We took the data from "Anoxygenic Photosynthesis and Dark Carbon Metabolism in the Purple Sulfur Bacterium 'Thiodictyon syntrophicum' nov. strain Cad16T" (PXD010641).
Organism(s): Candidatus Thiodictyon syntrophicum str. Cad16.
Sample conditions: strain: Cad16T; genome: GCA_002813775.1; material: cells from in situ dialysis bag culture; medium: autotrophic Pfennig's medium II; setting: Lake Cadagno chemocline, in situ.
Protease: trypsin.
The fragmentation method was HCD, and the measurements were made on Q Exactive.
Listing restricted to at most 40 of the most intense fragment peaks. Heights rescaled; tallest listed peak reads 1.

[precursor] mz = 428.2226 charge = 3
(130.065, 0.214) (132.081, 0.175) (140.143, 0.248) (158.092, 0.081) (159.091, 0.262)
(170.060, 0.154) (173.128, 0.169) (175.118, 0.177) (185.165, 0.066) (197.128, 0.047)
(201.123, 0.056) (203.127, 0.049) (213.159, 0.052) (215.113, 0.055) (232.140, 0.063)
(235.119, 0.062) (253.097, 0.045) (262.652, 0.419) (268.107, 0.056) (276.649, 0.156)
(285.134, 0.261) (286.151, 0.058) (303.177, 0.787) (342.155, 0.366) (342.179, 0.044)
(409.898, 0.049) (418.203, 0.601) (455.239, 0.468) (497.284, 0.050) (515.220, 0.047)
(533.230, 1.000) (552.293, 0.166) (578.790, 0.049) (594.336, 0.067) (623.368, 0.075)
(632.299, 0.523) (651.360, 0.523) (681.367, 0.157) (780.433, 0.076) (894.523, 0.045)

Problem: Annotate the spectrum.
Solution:
158.092 → y1-NH3
175.118 → y1
197.128 → PV internal
215.113 → y2-NH3
232.140 → y2
276.649 → b5^2+
285.134 → b2
286.151 → y3-NH3
303.177 → y3
342.155 → b3
418.203 → y4
455.239 → b4
515.220 → y5-H2O
533.230 → y5
552.293 → b5
623.368 → a6
632.299 → y6
651.360 → b6

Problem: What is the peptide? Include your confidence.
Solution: FHGLPVVDDAGR
Assignment confidence: confident
Alternatives: nothing close

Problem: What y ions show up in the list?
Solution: y1, y2, y3, y4, y5 and y6.

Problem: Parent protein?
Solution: Signal transduction protein (THSYN_20600, A0A2K8UC73), residues 32 to 43.

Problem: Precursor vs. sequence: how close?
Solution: The deviation from the calculated m/z of 428.2228 is -0.5 ppm.

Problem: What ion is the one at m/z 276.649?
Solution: It is b5^2+ at m/z 276.649: the first 5 residues (FHGLP), charge 2+.